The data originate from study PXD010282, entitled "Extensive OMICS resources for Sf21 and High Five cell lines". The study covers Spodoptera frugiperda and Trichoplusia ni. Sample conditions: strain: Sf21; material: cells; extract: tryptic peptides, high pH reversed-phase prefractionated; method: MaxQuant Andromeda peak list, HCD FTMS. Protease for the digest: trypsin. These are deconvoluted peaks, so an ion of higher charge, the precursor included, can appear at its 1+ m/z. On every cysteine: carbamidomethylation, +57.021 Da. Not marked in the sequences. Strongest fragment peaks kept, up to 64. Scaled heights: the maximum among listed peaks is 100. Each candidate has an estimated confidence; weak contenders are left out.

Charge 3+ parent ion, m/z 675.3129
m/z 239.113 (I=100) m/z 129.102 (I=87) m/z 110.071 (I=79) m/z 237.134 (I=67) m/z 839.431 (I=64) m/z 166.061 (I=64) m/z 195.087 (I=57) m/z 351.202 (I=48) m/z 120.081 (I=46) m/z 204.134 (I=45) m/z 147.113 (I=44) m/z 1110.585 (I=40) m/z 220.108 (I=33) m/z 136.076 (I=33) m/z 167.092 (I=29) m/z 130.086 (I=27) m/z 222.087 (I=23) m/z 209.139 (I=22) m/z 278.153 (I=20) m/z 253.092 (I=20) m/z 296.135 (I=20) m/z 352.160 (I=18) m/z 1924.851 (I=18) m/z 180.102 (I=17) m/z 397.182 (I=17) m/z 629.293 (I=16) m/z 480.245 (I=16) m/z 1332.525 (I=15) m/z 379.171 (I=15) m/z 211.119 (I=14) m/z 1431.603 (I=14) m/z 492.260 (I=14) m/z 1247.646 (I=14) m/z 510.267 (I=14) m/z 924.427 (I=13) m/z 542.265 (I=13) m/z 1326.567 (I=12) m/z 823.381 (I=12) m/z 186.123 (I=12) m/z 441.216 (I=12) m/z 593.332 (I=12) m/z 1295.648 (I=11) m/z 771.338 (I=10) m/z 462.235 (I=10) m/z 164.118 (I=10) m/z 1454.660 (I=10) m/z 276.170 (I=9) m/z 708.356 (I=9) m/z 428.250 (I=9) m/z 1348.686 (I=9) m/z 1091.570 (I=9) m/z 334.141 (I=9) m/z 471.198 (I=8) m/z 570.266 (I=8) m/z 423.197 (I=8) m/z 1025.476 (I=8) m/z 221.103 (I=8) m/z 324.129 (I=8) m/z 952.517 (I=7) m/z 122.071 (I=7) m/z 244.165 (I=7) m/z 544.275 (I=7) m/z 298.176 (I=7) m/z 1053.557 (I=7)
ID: VHDAFKGDETTDDIEFGK
Assignment confidence: very strong, 99%
Could also be: -
Modifications: none | Monoisotopic mass: 2022.9171 Da | Precursor error: -0.1 ppm | Cleavages seen: 15 of 17 | Organism: Spodoptera frugiperda
Peaks accounted for: y1 at 147.11, y2 at 204.13, y3 at 351.20, y4 at 480.25, y5 at 593.33, y6 at 708.36, y7 at 823.38, y8 at 924.43, y9 at 1025.48, y12 at 1326.57, y13 at 1454.66, y17 at 1924.85, b2 at 237.13, b3 at 352.16, b4 at 423.20, b5 at 570.27, b13 at 1431.60, y1-H2O at 129.10, y1-NH3 at 130.09, y2-H2O at 186.12, y4-H2O at 462.24, a2 at 209.14, int(HDA) at 324.13, int(DAF) at 334.14, int(HDAF) at 471.20, imm(H) at 110.07, imm(F) at 120.08